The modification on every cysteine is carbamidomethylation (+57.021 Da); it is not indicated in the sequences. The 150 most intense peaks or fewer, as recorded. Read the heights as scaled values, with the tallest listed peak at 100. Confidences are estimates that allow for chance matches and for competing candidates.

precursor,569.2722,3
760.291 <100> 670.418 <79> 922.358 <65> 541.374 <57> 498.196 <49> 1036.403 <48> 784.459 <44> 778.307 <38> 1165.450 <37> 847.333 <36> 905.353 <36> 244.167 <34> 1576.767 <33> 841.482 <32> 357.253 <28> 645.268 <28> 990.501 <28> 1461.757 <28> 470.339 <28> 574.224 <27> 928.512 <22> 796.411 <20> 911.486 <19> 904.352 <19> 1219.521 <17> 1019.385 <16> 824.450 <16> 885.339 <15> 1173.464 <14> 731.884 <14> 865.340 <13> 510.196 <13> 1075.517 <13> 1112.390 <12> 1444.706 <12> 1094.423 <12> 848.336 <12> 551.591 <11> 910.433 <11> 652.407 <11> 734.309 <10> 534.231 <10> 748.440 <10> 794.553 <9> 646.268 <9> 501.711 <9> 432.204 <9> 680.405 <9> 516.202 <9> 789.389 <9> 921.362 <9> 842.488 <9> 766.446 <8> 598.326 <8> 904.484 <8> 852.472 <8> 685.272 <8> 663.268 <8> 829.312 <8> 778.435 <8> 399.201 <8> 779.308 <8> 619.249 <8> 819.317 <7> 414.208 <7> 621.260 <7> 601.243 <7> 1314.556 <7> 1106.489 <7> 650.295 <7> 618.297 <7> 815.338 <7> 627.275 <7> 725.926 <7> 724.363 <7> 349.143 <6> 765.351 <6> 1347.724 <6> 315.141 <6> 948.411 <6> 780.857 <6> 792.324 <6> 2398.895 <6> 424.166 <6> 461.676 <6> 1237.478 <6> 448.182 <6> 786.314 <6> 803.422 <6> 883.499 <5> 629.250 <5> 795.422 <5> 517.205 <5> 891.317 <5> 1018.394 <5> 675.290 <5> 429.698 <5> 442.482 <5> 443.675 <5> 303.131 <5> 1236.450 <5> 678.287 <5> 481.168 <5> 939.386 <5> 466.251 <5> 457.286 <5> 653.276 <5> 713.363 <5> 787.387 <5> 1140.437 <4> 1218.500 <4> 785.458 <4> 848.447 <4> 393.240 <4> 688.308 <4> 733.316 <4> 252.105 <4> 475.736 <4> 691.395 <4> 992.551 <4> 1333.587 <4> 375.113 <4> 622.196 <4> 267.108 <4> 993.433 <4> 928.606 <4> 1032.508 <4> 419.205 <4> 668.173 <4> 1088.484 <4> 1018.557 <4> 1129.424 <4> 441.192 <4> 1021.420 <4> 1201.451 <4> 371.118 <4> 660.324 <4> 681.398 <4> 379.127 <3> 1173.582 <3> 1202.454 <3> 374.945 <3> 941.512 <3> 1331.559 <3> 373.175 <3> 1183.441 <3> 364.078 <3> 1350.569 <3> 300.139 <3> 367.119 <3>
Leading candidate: EDDRFDSGNEALLPK [0.99]
PTMs: none | Molecular formula: C72H112N20O28 | Calculated monoisotopic mass: 1704.7955 Da | Backbone bonds with an ion: 12 of 14 | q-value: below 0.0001 | Measured neutral mass: 1704.795 Da | Residues the ladder does not order: D3-R4, P14-K15
Peak assignments: 760.29 b6-H2O | 670.42 y6 | 922.36 b8 | 541.37 y5 | 498.20 b4-H2O | 1036.40 b9 | 784.46 y7 | 778.31 b6 | 1165.45 b10 | 847.33 b7-H2O | 244.17 y2 | 1576.77 y14 | 841.48 y8 | 357.25 y3 | 645.27 b5-H2O | 1461.76 y13 | 470.34 y4 | 574.22 b10-H2O 2+ | 928.51 y9 | 911.49 y9-NH3 | 904.35 b8-H2O | 1019.39 b9-NH3 | 824.45 y8-NH3 | 865.34 b7 | 510.20 b9-NH3 2+ | 1444.71 y13-NH3 | 848.34 b7-H2O iso1 | 652.41 y6-H2O | 534.23 int. DDRF | 646.27 b5-H2O iso1 | 516.20 b4 | 842.49 y8 iso1 | 766.45 y7-H2O | 663.27 b5 | 779.31 b6 iso1 | 424.17 b7-H2O 2+ | 461.68 b8 2+ | 517.21 b4 iso1 | 1018.39 b9-H2O | 675.29 b12 2+ | 785.46 y7 iso1 | 419.21 int. DRF | 1173.58 y11-NH3 | 1331.56 b12-H2O

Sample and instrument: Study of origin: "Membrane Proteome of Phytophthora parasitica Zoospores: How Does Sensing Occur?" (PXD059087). The analysed material came from Phytophthora nicotianae. The sample: material: zoospore flagella membrane fraction; time: zoospore stage; medium: V8 liquid medium, then 2% water agar for 7 days, zoospores released in water; extract: membrane-enriched (Mem-PER), SDS-PAGE gel band in-gel tryptic digest. The proteins were cleaved with trypsin. Data acquired on timsTOF Pro.